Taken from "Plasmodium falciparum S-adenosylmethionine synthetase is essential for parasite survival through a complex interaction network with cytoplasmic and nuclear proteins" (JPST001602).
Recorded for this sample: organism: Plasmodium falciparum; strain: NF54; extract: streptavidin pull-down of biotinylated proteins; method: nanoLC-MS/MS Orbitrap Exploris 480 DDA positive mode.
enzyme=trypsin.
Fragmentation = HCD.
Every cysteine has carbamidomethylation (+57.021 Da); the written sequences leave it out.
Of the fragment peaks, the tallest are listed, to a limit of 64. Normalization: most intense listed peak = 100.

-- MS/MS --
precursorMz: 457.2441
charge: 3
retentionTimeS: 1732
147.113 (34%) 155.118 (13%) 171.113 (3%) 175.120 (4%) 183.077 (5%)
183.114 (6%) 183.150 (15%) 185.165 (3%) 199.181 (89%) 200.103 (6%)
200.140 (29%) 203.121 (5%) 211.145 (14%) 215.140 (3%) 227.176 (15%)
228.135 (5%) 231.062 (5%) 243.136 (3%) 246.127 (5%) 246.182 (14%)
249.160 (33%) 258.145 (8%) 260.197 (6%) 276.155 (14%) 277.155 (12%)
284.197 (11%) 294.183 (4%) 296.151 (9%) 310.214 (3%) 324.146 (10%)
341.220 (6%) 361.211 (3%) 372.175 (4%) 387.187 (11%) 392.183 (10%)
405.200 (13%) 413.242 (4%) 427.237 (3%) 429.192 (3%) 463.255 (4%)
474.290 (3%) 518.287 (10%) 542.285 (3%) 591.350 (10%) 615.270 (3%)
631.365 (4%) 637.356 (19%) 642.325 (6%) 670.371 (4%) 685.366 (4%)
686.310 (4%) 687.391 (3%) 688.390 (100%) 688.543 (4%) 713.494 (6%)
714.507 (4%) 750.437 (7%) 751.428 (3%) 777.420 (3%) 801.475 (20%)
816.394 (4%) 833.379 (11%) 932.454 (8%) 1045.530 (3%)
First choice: NIPLVFASHEDK (prob. 0.90)
Mods: none
Chemical formula: C62H96N16O19
Theoretical neutral mass: 1368.7038 Da
Bonds covered: 7 of 11
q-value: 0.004
Order not fixed by the main ion series: N1-I2, S8-D11
Annotation:
  147.11 y1
  200.14 a2
  833.38 y7
  932.45 y8
  228.14 b2
  686.31 y6
  615.27 y5
  1045.53 y9
Probably co-isolated: LIGLIEEK, charge 2, m/z 457.78; its peaks: b2 227.18, y2 276.16, b3 284.20, y3 405.20, y5 631.37, y6 688.39, y7 801.48